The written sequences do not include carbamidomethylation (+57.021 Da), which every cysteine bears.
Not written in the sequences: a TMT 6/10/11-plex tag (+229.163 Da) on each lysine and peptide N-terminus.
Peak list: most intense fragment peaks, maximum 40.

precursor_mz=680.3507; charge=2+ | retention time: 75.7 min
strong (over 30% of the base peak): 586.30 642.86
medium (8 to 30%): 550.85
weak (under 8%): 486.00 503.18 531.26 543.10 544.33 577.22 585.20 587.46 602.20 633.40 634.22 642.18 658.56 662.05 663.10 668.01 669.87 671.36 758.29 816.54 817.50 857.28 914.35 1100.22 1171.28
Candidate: VNADEVGGEALG (probable)
Modifications: only the fixed ones
Molecular formula: C54[13C]4H95N14[15N]O22
Calculated mass: 1358.6881 Da
Mass error: -0.9 ppm
Share of listed intensity explained: 12%
Bonds covered: 4 of 11
Observed mass: 1358.687 Da
Stretches of unproven order: V1-E5, G8-E9, A10-G12
Peak identities: 503.18 y6, 758.29 b5, 857.28 b6, 914.35 b7, 550.85 b9++, 671.36 p-H2O++

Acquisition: The sample was taken from Mus musculus. Gnotobiotic mice were colonized with a bacterial consortium, a fungal consortium, both, or kept germ-free to study how gut fungi change the host proteome. Jejunal tissue was analysed with TMT 6-plex labelling, with several samples mixed in each run. Conditions of this sample: material: jejunal tissue. The proteins had been digested by trypsin. Mass spectrometer Orbitrap Fusion Lumos, fragmentation CID. MS2 resolution: low (0.5 m/z tolerance).